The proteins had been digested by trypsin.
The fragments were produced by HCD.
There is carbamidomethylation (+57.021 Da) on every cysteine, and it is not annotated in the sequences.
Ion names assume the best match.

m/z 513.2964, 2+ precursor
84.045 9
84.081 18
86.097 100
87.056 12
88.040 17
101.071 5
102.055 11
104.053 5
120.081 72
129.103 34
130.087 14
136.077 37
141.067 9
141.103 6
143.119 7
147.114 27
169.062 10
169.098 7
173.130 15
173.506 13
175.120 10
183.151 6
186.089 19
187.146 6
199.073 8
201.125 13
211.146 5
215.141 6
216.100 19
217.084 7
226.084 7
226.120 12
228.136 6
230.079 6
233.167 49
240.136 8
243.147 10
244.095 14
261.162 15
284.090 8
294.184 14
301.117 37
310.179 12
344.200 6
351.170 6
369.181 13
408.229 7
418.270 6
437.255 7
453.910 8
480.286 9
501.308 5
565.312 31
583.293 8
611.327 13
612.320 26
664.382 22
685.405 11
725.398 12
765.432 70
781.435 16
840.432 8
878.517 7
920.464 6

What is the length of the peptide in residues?
8 residues long.

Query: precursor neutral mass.
Subtract 1.00728 from the m/z and multiply the result by 2: 1024.578 Da.

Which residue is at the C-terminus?
R, that is, arginine.

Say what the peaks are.
175.120  y1
437.255  y3
565.312  y4
664.382  y5
765.432  y6
878.517  y7
261.162  b2
344.200  b3-H2O
233.167  a2
173.130  TV-CO internal
187.146  LT-CO internal
201.125  TV internal
215.141  LT internal
228.136  VQ internal
84.045  Q-NH3 immonium
86.097  L/I immonium
101.071  Q immonium
120.081  F immonium
136.077  Y immonium

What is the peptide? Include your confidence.
1) FLTVQYVR	99%